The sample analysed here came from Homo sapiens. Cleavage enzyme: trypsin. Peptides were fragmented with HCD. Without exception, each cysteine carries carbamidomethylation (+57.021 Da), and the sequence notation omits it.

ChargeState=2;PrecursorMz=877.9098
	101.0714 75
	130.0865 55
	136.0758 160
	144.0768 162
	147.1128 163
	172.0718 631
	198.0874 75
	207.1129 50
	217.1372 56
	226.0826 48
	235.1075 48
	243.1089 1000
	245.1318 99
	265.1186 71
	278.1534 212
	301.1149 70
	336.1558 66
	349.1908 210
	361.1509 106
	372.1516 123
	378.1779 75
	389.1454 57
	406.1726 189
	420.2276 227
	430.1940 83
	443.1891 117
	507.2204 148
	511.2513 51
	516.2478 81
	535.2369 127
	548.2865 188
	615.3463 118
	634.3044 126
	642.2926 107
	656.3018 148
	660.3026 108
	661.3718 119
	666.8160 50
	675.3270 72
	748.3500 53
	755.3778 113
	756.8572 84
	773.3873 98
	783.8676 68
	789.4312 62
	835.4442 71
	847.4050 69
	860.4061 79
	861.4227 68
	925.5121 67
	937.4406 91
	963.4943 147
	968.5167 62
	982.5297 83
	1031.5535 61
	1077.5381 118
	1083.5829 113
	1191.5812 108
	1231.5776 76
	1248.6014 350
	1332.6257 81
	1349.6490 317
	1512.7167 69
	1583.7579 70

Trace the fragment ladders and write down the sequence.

Precursor m/z = 877.9098, charge = 2+, neutral mass = 1753.805 Da.

Reading from the C-terminal end, the y series starts at water plus a proton (19.018):
y1 147.1128: +128.0950 = K
y2 278.1534: +131.0406 = M
y3 349.1908: +71.0374 = A
y4 420.2276: +71.0368 = A
y5 548.2865: +128.0589 = Q
y6 661.3718: +113.0853 = L/I
y7 789.4312: +128.0594 = Q
y9 963.4943: +174.0631 = tentatively S + S
y10 1077.5381: +114.0438 = N
y11 1191.5812: +114.0431 = N
y12 1248.6014: +57.0202 = G
y13 1349.6490: +101.0476 = T
y14 1512.7167: +163.0677 = Y
y15 1583.7579: +71.0412 = A
Between the last y ion and the whole peptide (MH+): 171.05 = perhaps G + N (order unknown)

With a proton (1.007) as the starting point, the b ladder from the N-terminus reads:
b ion 172.0718: +171.0645 = perhaps G + N (order unknown)
b ion 243.1089: +71.0371 = A
b ion 406.1726: +163.0637 = Y
b ion 507.2204: +101.0478 = T

What the steps support is [171.0645]AYTGNN[174.0631]QLQAAMK; they leave the rest open. Mass does not tell L from I, so L stands for either.

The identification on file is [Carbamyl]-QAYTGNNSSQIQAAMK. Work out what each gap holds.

171.0645: [Carbamyl]-Q, 171.064 by calculation
174.0631: SS, 174.064 by calculation
Peptide mass: 1753.805 Da (calculated).

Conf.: very high
Labelled peaks: b2+ (243.1089) | b1+ (172.0718) | y12+ (1248.6014) | y13+ (1349.6490) | y4+ (420.2276) | y2+ (278.1534) | y3+ (349.1908) | b3+ (406.1726) | y5+ (548.2865) | y1+ (147.1128) | a1+ (144.0768) | Y immonium (136.0758) | b4+ (507.2204) | y9+ (963.4943) | y6+ (661.3718) | y10+ (1077.5381) | y11+ (1191.5812) | y14++ (756.8572) | y13-NH3+ (1332.6257) | y12-NH3+ (1231.5776) | a3+ (378.1779) | Q immonium (101.0714) | y13++ (675.3270) | internal YT (265.1186) | y15+ (1583.7579) | y14+ (1512.7167) | y15-NH3++ (783.8676) | internal AYT (336.1558) | y7+ (789.4312) | b3-NH3+ (389.1454) | y1-NH3+ (130.0865) | y14-NH3++ (748.3500) | internal AY-CO (207.1129) | y13-NH3++ (666.8160) | internal AY (235.1075) | b2-NH3+ (226.0826)